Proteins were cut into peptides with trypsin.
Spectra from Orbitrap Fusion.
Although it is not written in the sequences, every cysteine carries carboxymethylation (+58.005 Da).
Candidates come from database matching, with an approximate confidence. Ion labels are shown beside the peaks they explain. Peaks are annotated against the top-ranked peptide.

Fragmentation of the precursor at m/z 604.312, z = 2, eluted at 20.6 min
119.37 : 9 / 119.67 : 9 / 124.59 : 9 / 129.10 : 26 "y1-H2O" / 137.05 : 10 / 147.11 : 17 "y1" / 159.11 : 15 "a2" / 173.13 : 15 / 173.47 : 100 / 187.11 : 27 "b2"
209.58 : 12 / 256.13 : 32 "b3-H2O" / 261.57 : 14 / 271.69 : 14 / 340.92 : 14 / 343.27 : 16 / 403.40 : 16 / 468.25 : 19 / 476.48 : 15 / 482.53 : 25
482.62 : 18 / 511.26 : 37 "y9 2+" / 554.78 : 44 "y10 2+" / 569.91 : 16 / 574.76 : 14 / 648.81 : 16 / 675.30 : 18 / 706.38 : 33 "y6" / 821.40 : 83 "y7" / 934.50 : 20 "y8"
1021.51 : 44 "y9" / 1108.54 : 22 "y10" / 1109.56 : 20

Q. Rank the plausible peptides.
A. VSSIDSSEQKK (confidence 99%)

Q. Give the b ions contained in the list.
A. b2.

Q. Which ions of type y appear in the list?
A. y1, y6, y7, y8, y9 and y10.

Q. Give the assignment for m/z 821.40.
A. For m/z 821.40, the assignment is y7: the last 7 residues (DSSEQKK), charge 1+.

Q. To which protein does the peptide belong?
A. Rho GTPase-activating protein 12 (ARHGAP12, Q8IWW6), residues 615 to 625.